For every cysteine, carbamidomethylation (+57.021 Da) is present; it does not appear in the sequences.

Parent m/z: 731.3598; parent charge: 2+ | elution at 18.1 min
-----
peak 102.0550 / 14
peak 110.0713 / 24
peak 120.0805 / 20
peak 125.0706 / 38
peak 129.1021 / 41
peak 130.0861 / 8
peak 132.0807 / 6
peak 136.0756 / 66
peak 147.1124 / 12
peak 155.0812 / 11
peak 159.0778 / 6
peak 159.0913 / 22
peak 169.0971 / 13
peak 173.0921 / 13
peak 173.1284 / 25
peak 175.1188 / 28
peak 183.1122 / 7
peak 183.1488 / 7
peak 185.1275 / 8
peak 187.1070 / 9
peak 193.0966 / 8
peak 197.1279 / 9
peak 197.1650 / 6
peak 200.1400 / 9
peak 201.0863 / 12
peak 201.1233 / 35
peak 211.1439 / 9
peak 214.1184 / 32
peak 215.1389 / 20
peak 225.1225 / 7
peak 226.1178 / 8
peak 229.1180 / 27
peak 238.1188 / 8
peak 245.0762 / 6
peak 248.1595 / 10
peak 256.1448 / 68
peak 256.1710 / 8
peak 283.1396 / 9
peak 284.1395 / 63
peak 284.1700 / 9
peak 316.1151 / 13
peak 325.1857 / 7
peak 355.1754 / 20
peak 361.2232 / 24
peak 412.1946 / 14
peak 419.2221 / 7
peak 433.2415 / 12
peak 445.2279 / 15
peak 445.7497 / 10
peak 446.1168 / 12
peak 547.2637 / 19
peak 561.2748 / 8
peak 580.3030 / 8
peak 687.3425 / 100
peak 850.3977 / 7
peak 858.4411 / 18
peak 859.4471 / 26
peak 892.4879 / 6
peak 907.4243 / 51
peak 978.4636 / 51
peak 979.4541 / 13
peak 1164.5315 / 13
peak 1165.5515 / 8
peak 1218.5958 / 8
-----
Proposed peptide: SLPWAGYPGGDSVR
P(correct): 0.99
Competing matches: none in contention
Formula: C66H96N18O20; Calculated monoisotopic mass: 1460.7048 Da; Precursor mass error: +0.2 ppm; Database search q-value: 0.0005; Neutral mass: 1460.705 Da; Residues the ladder does not order: S1-L2, P8-D11, S12-V13
Marked peaks:
175.12: y1
361.22: y3
687.34: y7
850.40: y8
907.42: y9
978.46: y10
1164.53: y11
201.12: b2
183.11: b2-18
173.13: a2
355.18: int. PWA
412.19: int. PWAG
136.08: imm. Y
159.09: imm. W

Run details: Protease: trypsin. Mass spectrometer Q Exactive, fragmentation HCD.